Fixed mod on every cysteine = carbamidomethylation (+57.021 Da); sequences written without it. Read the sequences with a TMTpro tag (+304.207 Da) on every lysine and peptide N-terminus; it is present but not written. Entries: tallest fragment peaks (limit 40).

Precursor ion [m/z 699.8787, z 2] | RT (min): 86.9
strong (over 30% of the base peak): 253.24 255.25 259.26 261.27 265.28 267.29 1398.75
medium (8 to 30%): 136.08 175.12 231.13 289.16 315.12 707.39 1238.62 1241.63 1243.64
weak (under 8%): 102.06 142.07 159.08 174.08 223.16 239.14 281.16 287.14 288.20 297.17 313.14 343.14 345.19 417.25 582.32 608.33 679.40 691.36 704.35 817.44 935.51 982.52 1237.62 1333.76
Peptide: NYITADELR 0.90
Formula: C55[13C]7H100N14[15N]2O20
Error: -3.3 ppm
Share of listed intensity explained: 29%
Bonds covered: 5 of 8
Residues whose order the peaks leave open: N1-Y2, T4-D6
Assigned peaks:
m/z 102.06: immonium E
m/z 136.08: immonium Y
m/z 175.12: y1
m/z 288.20: y2
m/z 417.25: y3
m/z 582.32: b2
m/z 691.36: p-NH3++
m/z 704.35: y6
m/z 817.44: y7
m/z 982.52: b6
m/z 1398.75: p

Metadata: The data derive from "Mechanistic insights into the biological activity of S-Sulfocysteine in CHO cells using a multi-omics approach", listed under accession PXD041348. Sample species: Cricetulus griseus. Experimental condition: run type: fraction series; strain: CHO-K1 GS; material: cells; extract: tryptic peptides, high pH reversed-phase fraction; fraction: fraction 1. Cleaved with trypsin. The mass spectrometer used for acquisition was timsTOF Pro.